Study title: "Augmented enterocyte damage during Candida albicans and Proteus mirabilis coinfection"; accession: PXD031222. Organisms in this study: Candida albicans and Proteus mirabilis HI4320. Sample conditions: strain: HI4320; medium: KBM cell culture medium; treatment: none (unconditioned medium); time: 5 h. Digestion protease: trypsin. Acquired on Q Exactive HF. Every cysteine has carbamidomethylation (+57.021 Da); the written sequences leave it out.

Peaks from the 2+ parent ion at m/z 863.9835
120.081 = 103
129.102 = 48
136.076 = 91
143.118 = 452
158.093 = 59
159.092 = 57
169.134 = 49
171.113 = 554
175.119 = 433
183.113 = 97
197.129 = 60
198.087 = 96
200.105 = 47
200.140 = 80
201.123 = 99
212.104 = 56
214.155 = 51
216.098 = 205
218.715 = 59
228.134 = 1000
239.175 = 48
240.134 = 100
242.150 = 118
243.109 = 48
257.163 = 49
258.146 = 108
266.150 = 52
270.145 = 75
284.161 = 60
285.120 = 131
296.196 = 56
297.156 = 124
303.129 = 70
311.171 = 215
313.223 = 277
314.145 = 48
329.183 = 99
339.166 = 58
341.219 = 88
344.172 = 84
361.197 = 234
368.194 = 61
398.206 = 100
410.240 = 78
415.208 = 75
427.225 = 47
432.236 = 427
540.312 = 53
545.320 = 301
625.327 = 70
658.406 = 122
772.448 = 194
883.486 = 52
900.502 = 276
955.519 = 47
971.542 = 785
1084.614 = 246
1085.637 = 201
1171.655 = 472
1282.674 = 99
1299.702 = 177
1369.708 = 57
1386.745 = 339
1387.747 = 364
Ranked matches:
#1 VAGLSQSIAQNIIAWR (confidence 99%)
Mods: none; Chemical formula: C77H127N23O22; Error: -0.1 ppm; Explained intensity: 86%; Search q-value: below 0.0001; Species: Proteus mirabilis; Precursor neutral mass: 1725.952 Da
Annotation: 228.134 -> b3+; 971.542 -> y8+; 171.113 -> b2+; 1171.655 -> y10+; 143.118 -> a2+; 175.119 -> y1+; 432.236 -> y3+; 1387.747 -> y12+ 13C; 1386.745 -> y12+; 545.320 -> y4+; 313.223 -> a4+; 900.502 -> y7+; 1084.614 -> y9+; 361.197 -> y2+; 311.171 -> internal LSQ-H2O; 216.098 -> internal SQ; 772.448 -> y6+; 1299.702 -> y11+; 285.120 -> internal SQS-H2O; 658.406 -> y5+; 242.150 -> internal AGL; 258.146 -> internal GLS; 240.134 -> internal GLS-H2O; 329.183 -> internal LSQ; 1282.674 -> y11-NH3+; 201.123 -> internal LS; 183.113 -> internal LS-H2O; 198.087 -> internal SQ-H2O; 341.219 -> b4+; 344.172 -> y2-NH3+; 200.140 -> a3+; 410.240 -> b5-H2O+; 415.208 -> y3-NH3+; 625.327 -> b7-H2O+; 303.129 -> internal SQS; 158.093 -> y1-NH3+; 159.092 -> imm(W); 1369.708 -> y12-NH3+; 883.486 -> y7-NH3+; 243.109 -> internal QN; 314.145 -> internal AQN; 955.519 -> b10+; 200.105 -> internal AQ